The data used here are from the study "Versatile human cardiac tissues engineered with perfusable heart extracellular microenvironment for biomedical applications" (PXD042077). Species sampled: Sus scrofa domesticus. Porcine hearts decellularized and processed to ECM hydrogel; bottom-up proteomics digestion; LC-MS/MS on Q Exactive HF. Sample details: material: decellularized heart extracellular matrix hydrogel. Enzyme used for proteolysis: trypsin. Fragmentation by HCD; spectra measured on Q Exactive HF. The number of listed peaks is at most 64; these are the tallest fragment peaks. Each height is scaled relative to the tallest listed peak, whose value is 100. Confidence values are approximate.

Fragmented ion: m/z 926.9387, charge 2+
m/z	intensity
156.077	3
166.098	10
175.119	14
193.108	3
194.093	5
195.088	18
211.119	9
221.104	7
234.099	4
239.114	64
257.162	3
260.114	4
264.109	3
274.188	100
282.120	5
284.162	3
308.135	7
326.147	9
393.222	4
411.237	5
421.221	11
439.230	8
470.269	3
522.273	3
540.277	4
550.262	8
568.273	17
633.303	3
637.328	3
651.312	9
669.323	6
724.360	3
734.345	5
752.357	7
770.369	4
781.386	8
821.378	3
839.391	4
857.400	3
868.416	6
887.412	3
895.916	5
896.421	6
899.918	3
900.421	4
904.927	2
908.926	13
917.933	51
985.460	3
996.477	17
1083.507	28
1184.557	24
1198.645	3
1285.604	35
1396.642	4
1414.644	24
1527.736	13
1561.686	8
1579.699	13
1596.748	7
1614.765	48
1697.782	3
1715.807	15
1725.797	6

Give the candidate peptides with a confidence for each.
HTSLQ[+0.9840]TTSAGSGSFTDVR (firm)

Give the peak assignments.
y2 at 274.188; b2 at 239.114; precursor-H2O++ at 917.933; y16 at 1614.765; y13 at 1285.604; y11 at 1083.507; y14 at 1414.644; y12 at 1184.557; b5 at 568.273; y10 at 996.477; y17 at 1715.807; y1 at 175.119; y15 at 1527.736; b16 at 1579.699; b4-H2O at 421.221; b6-H2O at 651.312; a2 at 211.119; b3 at 326.147; b5-H2O at 550.262; b4 at 439.230; b16-H2O at 1561.686; y7 at 781.386; b7-H2O at 752.357; b3-H2O at 308.135; y16-H2O at 1596.748; b2-H2O at 221.104; y8 at 868.416; b6 at 669.323; a4 at 411.237; b7 at 770.369; y14-H2O at 1396.642; b8-H2O at 839.391; a5 at 540.277; y2-NH3 at 257.162; y6 at 724.360; b8 at 857.400; b10 at 985.460; y5 at 637.328

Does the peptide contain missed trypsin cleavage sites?
None present.

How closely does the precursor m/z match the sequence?
Compared with the calculated m/z (926.9372), the error amounts to +1.6 ppm.